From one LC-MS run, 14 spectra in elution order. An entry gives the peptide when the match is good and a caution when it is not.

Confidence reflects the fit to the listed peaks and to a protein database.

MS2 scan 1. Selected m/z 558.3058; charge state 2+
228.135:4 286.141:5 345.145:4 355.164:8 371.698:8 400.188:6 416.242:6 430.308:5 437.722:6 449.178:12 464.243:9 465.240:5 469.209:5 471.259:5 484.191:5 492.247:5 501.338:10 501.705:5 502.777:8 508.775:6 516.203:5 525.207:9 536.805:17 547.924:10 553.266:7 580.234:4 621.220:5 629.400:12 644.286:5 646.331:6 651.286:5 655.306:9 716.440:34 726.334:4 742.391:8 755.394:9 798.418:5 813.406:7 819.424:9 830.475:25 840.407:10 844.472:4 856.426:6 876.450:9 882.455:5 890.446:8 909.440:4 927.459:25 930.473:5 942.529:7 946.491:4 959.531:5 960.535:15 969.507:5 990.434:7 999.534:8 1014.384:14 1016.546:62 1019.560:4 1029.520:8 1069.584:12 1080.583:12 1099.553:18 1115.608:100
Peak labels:
430.308: y4
501.338: y5 +A
629.400: y6 +Q
716.440: y7 +S
830.475: y8 +N
959.531: y9 +E
1016.546: y10 +G
508.775: y10^2
286.141: b3 +VGE
400.188: b4 +N
856.426: b9
969.507: b10 +I
471.259: y9-18^2
999.534: y10-17
469.209: b5-18
1115.608: precursor
Rank 1: VGENSQAGIIK
ID confidence: 99%
PTMs: none; Precursor error: -1.1 ppm; Intensity explained: 44%; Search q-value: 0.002

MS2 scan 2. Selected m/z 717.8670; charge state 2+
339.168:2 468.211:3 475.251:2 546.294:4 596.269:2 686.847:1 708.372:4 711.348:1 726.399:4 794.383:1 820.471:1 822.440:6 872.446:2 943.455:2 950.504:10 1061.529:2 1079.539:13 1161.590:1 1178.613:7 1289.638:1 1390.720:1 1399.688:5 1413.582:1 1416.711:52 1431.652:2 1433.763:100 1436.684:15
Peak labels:
475.251: y4
546.294: y5 +A
822.440: y7 +IY
950.504: y8 +Q
1079.539: y9 +E
1178.613: y10 +V
1061.529: y9-18
1161.590: y10-17
1289.638: y11-17
339.168: b3-17
468.211: b4-17
596.269: b5-17
708.372: b6-18
943.455: b8-17
Rank 1: QQVEQIYAQ[+0.9840]QAK
ID confidence: 50%
Alternatives: QQVEQIYAQQ[+0.9840]AK (prob. 45%)

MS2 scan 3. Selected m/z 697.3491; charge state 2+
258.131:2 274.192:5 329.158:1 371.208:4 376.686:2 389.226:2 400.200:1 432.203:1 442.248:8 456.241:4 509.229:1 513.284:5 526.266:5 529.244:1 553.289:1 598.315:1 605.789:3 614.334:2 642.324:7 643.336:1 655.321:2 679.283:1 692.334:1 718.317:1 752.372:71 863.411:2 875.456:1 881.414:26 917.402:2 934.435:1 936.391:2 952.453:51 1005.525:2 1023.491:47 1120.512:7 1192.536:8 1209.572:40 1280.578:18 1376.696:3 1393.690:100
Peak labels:
274.192: y2 +VR
655.321: y5 +EHD
752.372: y6 +P
376.686: y6^2
881.414: y7 +E
952.453: y8 +A
1023.491: y9 +A
1209.572: y10 +W
371.208: b3 +LAW
442.248: b4 +A
513.284: b5 +A
642.324: b6 +E
1120.512: b10
863.411: y7-18
432.203: y7-18^2
934.435: y8-18
1192.536: y10-17
614.334: a6
1393.690: precursor
400.200: int AWAA
Rank 1: LAWAAEPEHDVR
ID confidence: 99%
PTMs: none; Precursor error: +3.6 ppm; Intensity explained: 88%; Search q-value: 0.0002

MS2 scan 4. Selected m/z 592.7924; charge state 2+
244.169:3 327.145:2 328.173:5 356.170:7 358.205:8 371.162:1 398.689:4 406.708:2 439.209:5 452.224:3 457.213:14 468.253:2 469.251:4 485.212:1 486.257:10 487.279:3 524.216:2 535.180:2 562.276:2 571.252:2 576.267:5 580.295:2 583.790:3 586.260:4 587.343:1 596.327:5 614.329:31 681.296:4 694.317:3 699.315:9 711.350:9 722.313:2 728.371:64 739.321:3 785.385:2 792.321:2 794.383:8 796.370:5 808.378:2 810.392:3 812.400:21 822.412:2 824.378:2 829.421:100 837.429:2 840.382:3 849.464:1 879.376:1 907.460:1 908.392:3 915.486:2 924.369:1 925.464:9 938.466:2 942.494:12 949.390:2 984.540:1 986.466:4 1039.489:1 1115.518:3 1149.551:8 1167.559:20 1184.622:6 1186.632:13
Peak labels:
244.169: y2 +PK
358.205: y3 +N
614.329: y5 +QQ
728.371: y6 +N
829.421: y7 +T
942.494: y8 +I
356.170: b3 +C[+39.9949]VI
457.213: b4 +T
571.252: b5 +N
699.315: b6 +Q
711.350: y6-17
812.400: y7-17
925.464: y8-17
439.209: b4-18
681.296: b6-18
328.173: a3
583.790: precursor-18^2
485.212: int NQQN
Rank 1: C[+39.9949]VITNQQNPK
ID confidence: 75%

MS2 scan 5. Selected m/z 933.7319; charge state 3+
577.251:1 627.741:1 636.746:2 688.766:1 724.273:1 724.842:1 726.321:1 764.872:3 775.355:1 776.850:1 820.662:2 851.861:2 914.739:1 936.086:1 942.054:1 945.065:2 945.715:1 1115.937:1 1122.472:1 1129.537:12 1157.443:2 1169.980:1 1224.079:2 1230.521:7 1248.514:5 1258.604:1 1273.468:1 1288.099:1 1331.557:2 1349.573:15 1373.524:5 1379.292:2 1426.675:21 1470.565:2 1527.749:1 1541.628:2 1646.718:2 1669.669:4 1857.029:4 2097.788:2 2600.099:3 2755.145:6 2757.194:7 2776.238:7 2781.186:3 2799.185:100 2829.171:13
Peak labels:
1129.537: y11
1258.604: y12 +E
1426.675: y14 +PA
1373.524: b12
1470.565: b13 +P
1541.628: b14 +A
2799.185: precursor
Rank 1: AEETEETEETVTPAEPEAETSAEPAK with an aluminium ion in place of three protons (+23.958 Da) (unlocalised)
ID confidence: 40%

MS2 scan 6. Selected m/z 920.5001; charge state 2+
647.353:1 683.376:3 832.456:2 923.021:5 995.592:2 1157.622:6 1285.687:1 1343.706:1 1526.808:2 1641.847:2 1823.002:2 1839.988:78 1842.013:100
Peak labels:
832.456: y8
1157.622: y11 +PID
1285.687: y12 +Q
1526.808: y15 +ALG
1641.847: y16 +D
683.376: b7
1839.988: precursor
Rank 1: VVDALGQPIDGKGQ[+0.9840]INSK
ID confidence: 45%
Alternatives: VVDALGQPIDGKGQIN[+0.9840]SK (prob. 40%)
Protein's organism: Phytophthora nicotianae

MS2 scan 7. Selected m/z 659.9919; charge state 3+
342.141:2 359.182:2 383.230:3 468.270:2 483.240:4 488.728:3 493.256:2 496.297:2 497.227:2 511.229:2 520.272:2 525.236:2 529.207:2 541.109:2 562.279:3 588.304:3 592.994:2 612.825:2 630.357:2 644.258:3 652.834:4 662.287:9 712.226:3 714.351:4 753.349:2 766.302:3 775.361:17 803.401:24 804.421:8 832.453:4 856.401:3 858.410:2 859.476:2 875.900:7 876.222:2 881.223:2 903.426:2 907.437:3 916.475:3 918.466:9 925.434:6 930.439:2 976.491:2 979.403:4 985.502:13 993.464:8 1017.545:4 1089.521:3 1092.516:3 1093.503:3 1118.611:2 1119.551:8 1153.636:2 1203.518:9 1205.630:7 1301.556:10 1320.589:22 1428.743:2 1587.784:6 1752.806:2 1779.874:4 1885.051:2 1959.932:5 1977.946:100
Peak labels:
662.287: y6
775.361: y7 +L
985.502: y9 +PL
493.256: y9^2
714.351: y13^2
875.900: y15^2 +YC[+57.0215]
925.434: y16^2 +V
856.401: b7
993.464: b8 +H
644.258: y6-18
488.728: b8-17^2
1977.946: precursor
Rank 1: KVYC[+57.0215]FASHPLLN[+0.9840]GDAER
ID confidence: 80%

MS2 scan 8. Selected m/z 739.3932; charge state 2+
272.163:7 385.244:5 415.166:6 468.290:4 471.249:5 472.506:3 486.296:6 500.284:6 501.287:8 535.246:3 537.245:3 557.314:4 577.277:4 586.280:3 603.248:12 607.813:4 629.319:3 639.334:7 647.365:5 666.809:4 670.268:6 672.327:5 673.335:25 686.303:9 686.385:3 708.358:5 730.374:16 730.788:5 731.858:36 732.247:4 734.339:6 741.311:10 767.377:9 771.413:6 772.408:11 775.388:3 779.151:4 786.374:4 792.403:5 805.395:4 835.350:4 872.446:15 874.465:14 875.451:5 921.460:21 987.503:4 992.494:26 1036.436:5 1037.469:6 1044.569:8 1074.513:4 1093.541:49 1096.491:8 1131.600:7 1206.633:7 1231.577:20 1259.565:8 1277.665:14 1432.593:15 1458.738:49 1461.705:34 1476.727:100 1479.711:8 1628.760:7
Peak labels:
792.403: y7
921.460: y8 +E
992.494: y9 +A
1093.541: y10 +T
1206.633: y11 +I
1277.665: y12 +A
639.334: y12^2
272.163: b3 +SIA
385.244: b4 +I
486.296: b5 +T
686.385: b7 +AE
775.388: y7-17
468.290: b5-18
730.374: precursor-18^2
Rank 1: SIAITAENTTESIK
ID confidence: 90%
PTMs: none; Precursor error: +3.2 ppm; Intensity explained: 24%; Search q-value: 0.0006

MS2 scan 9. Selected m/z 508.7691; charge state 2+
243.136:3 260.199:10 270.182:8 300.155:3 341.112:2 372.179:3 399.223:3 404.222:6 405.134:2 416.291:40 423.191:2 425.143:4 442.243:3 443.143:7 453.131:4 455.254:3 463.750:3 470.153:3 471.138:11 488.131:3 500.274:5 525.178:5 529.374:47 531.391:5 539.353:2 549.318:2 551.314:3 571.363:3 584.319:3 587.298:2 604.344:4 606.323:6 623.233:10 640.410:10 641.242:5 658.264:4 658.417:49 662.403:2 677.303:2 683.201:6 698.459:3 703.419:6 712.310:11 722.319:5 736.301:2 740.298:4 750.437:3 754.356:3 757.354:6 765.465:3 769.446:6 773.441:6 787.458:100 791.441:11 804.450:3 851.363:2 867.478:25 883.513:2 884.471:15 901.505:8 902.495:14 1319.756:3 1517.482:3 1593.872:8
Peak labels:
260.199: y2 +LK
416.291: y4 +GV
529.374: y5 +I
658.417: y6 +E
787.458: y7 +E
902.495: y8 +N[+0.9840]
658.264: b6
757.354: b7 +V
640.410: y6-18
769.446: y7-18
884.471: y8-18
341.112: b3-18
470.153: b4-18
471.138: b4-17
641.242: b6-17
740.298: b7-17
243.136: int EI
270.182: int IGV
300.155: int EIG
372.179: int EEI
399.223: int EIGV
Rank 1: NN[+0.9840]EEIGVLK
ID confidence: 90%
Alternatives: N[+0.9840]NEEIGVLK (prob. 10%)
PTMs: deamidation on N2; Precursor error: +5.0 ppm; Intensity explained: 63%; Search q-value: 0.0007

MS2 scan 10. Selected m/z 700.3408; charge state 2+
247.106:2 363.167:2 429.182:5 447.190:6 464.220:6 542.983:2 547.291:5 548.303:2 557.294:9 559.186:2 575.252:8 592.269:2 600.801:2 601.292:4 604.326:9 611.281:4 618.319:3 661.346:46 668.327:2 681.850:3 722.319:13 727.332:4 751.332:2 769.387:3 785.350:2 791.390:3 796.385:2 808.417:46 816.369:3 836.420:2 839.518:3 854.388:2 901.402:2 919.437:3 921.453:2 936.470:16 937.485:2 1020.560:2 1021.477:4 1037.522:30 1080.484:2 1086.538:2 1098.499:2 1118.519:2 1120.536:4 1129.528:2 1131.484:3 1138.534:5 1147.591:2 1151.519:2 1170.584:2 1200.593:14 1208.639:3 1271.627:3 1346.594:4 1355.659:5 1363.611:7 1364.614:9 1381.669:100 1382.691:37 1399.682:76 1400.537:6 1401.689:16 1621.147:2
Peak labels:
547.291: y4
604.326: y5 +G
661.346: y6 +G
808.417: y7 +F
936.470: y8 +Q
1037.522: y9 +T
1200.593: y10 +Y
600.801: y10^2
1271.627: y11 +A
363.167: b3 +QAY
464.220: b4 +T
592.269: b5 +Q
791.390: y7-17
919.437: y8-17
447.190: b4-17
575.252: b5-17
722.319: b6-17
1120.536: b10-17
1399.682: precursor
Rank 1: QAYTQFGGQRPF
ID confidence: 99%
PTMs: none; Precursor error: -0.7 ppm; Intensity explained: 51%; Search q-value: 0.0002

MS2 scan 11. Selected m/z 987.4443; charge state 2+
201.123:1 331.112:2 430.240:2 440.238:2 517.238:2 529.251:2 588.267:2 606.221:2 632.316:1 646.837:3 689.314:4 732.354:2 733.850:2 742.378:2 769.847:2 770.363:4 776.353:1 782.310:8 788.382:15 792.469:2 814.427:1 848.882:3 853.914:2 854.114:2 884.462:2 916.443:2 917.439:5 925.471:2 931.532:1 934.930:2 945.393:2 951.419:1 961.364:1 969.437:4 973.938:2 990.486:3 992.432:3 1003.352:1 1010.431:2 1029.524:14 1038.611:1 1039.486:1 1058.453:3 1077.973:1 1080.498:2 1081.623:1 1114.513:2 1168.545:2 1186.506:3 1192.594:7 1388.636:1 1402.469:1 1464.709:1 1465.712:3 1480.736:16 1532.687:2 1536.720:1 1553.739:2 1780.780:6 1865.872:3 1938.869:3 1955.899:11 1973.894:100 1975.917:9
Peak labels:
782.310: y8
1058.453: y10 +LY
1186.506: y11 +Q
588.267: b6
689.314: b7 +T
788.382: b8 +V
916.443: b9 +Q
1029.524: b10 +L
1192.594: b11 +Y
1536.720: b15
848.882: b16^2 +C[+57.0215]
770.363: b8-18
1780.780: b17-17
1973.894: precursor
Rank 1: KADDSATVQLYSDAAC[+57.0215]TSA
ID confidence: 90%
PTMs: carbamidomethylation on C16; Precursor error: +2.9 ppm; Intensity explained: 57%; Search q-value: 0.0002; Protein's organism: Phytophthora nicotianae

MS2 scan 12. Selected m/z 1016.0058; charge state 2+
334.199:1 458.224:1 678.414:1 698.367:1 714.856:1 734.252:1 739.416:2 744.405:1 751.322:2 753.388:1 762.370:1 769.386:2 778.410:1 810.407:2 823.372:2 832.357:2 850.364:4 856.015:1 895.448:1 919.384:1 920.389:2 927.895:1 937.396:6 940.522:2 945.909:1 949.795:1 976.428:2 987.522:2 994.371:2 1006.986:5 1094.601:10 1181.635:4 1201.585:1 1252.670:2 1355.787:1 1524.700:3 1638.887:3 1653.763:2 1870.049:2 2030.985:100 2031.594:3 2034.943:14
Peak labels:
744.405: y8
940.522: y10 +PV
1094.601: y12 +PG
1181.635: y13 +S
1252.670: y14 +A
850.364: b9
937.396: b10 +S
832.357: b9-18
919.384: b10-18
1006.986: precursor-18^2
2030.985: precursor
Rank 1: SSSMTN[+0.9840]GLASPGPVDAAAVAAR
ID confidence: 50%

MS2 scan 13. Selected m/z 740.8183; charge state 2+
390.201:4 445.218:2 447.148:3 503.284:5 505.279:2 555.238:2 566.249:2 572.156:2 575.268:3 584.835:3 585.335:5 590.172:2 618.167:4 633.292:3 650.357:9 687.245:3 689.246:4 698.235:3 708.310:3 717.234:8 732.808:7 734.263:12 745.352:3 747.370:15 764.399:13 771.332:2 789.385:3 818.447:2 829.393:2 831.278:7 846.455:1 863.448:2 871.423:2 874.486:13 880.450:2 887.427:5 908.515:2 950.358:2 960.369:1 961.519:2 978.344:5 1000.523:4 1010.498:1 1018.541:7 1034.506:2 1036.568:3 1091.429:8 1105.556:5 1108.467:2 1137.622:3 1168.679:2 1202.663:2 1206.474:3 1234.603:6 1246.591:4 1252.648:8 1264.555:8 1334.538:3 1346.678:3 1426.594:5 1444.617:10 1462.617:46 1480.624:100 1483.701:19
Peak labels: no assignments
Rank 1: no confident match

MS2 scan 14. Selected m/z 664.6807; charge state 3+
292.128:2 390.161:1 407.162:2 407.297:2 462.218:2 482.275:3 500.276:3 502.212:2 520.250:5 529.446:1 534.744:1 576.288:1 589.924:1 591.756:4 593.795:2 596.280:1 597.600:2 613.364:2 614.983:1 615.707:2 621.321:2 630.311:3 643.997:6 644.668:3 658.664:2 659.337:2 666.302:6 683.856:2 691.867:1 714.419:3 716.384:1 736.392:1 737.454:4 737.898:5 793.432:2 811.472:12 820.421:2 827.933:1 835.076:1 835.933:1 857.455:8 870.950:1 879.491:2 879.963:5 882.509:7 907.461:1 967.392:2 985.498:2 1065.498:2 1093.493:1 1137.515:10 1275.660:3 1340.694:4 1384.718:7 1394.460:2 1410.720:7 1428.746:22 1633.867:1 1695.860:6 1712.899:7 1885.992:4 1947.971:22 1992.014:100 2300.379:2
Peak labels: no assignments
Rank 1: unassigned

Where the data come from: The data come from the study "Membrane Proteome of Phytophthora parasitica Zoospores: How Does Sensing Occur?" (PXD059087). The sample was prepared from Phytophthora nicotianae. Experimental condition: material: zoospore flagella membrane fraction; time: zoospore stage; medium: V8 liquid medium, then 2% water agar for 7 days, zoospores released in water; extract: membrane-enriched (Mem-PER), SDS-PAGE gel band in-gel tryptic digest. enzyme=trypsin. Data were collected on timsTOF Pro.